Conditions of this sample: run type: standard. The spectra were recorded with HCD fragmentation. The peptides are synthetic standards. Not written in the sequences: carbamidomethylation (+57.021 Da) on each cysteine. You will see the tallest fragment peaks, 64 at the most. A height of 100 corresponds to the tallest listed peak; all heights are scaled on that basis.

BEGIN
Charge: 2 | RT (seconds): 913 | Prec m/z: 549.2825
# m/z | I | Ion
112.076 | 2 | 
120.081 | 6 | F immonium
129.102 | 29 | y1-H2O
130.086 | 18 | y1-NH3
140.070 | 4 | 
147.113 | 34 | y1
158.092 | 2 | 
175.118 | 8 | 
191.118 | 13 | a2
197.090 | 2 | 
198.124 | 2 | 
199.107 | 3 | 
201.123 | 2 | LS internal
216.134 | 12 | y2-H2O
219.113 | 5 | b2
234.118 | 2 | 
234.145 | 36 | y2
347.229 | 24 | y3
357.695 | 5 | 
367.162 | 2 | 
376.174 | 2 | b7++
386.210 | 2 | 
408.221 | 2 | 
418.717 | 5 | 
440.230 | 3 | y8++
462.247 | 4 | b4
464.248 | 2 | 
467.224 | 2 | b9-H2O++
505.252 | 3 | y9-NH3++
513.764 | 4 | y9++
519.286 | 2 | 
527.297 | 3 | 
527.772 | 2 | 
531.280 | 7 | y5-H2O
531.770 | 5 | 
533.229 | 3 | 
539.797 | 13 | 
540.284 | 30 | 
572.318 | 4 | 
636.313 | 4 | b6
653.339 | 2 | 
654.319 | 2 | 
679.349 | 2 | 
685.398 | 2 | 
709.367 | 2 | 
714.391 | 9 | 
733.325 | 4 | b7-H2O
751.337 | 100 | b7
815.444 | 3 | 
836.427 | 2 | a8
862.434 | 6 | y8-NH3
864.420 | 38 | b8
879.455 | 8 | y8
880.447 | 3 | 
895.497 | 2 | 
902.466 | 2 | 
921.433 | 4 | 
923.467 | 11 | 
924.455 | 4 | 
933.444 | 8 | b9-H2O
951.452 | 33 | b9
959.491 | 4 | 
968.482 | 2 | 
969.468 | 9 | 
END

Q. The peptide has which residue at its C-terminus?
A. Lysine (K)

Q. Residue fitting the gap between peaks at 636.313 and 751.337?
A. gap=115.024; residue=aspartate (D); residue mass=115.027

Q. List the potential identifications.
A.
#1 AFSRSSDLSK, high

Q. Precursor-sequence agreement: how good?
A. The computed m/z is 549.2829; the error is therefore -0.8 ppm.